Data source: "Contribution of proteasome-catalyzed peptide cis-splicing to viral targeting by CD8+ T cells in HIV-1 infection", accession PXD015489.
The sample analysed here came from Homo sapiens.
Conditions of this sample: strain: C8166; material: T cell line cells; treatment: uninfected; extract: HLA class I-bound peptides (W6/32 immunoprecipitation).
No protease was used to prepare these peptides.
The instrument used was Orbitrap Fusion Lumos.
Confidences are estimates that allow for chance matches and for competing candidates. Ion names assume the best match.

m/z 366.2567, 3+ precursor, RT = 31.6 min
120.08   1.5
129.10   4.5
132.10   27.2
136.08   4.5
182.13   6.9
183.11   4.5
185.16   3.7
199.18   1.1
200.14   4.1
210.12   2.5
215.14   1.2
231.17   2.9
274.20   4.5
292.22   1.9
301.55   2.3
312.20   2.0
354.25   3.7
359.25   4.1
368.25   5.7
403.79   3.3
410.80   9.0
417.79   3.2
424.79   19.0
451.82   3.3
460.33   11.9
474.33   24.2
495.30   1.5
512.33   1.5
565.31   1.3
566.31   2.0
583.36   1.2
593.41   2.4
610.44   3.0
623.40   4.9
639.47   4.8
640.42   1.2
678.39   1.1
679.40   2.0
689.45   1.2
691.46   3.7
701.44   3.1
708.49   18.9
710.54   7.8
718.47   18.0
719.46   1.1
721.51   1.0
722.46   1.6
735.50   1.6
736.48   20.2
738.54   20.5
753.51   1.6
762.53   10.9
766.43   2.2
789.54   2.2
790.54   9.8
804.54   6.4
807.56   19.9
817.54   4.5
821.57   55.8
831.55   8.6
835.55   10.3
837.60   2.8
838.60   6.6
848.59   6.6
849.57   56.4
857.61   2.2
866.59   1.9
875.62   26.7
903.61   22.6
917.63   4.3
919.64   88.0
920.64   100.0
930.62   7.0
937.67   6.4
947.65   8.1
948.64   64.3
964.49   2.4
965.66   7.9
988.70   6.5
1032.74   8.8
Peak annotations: 132.10 (y1 +L), 231.17 (y2 +V), 512.33 (b4), 640.42 (b5 +K), 753.51 (b6 +I), 866.59 (b7 +L), 965.66 (b8 +V), 210.12 (b2-H2O), 495.30 (b4-NH3), 623.40 (b5-NH3), 312.20 (b5-NH3++), 735.50 (b6-H2O), 736.48 (b6-NH3), 368.25 (b6-H2O++), 848.59 (b7-H2O), 849.57 (b7-NH3), 424.79 (b7-H2O++), 947.65 (b8-H2O), 948.64 (b8-NH3), 474.33 (b8-H2O++), 200.14 (a2), 838.60 (a7), 937.67 (a8)
Proposed peptide: QVKRKILVL
Confidence: 99%
PTMs: none
Molecular formula: C51H97N15O11
Calculated mass: 1095.7492 Da
Precursor error: -0.8 ppm
Explained intensity: 33%
Cleavages seen: 5 of 8
Residues whose order the peaks leave open: Q1-R4